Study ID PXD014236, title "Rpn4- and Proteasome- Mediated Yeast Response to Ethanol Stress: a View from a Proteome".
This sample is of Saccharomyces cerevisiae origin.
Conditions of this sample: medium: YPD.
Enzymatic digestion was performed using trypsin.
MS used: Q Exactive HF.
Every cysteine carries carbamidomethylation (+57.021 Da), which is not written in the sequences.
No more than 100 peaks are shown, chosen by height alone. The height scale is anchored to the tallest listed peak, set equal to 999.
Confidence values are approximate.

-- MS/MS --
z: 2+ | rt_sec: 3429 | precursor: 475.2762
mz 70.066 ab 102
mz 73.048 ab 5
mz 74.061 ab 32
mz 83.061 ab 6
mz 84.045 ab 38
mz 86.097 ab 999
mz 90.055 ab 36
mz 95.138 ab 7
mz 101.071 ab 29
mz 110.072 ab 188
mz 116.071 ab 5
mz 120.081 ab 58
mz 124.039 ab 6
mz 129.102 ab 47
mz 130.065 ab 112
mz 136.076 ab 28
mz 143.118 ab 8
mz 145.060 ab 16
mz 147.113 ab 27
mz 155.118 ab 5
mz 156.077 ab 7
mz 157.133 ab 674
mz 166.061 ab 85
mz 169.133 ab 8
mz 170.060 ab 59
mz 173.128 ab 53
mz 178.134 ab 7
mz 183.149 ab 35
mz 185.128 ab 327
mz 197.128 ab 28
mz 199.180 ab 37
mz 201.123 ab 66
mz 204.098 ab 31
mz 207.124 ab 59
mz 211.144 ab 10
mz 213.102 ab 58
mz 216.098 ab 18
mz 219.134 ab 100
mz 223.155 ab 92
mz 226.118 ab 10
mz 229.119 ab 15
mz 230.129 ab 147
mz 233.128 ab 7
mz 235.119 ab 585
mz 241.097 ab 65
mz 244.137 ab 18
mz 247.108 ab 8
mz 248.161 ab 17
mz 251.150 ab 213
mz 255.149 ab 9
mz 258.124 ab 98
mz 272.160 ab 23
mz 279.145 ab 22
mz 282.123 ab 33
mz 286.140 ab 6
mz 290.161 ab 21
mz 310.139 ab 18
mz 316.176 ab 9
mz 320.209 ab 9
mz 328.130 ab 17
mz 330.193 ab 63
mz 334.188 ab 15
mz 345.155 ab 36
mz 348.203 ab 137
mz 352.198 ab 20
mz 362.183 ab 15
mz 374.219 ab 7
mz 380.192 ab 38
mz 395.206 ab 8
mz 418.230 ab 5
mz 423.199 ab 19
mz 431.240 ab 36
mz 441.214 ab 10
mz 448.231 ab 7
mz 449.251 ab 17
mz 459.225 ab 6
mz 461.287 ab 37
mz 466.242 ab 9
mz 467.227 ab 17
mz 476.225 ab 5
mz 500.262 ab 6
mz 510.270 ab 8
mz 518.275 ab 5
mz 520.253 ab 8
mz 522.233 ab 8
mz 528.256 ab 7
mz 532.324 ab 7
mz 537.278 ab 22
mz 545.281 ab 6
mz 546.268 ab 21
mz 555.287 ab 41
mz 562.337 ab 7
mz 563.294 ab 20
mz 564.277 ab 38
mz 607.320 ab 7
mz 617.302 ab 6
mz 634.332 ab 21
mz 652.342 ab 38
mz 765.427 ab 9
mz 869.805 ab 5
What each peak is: 70.07 -> immonium P; 74.06 -> immonium T; 86.10 -> immonium L/I; 90.06 -> y1; 110.07 -> immonium H; 157.13 -> a2; 183.15 -> internal LP-CO; 185.13 -> b2; 204.10 -> y2; 207.12 -> internal PH-CO; 211.14 -> internal LP; 216.10 -> internal TN; 223.16 -> internal HL-CO; 235.12 -> internal PH; 251.15 -> internal HL; 334.19 -> internal HLT-H2O; 348.20 -> internal LPH; 352.20 -> internal HLT; 418.23 -> y4; 431.24 -> y8-NH3++; 449.25 -> internal PHLT; 461.29 -> internal LLPH; 466.24 -> internal HLTN; 532.32 -> b5; 537.28 -> y5-H2O; 555.29 -> y5; 563.29 -> internal PHLTN; 634.33 -> y6-H2O; 652.34 -> y6; 765.43 -> y7
Candidate peptides:
#1 ALLPHLTNA, probability 50%
#2 other, probability 50%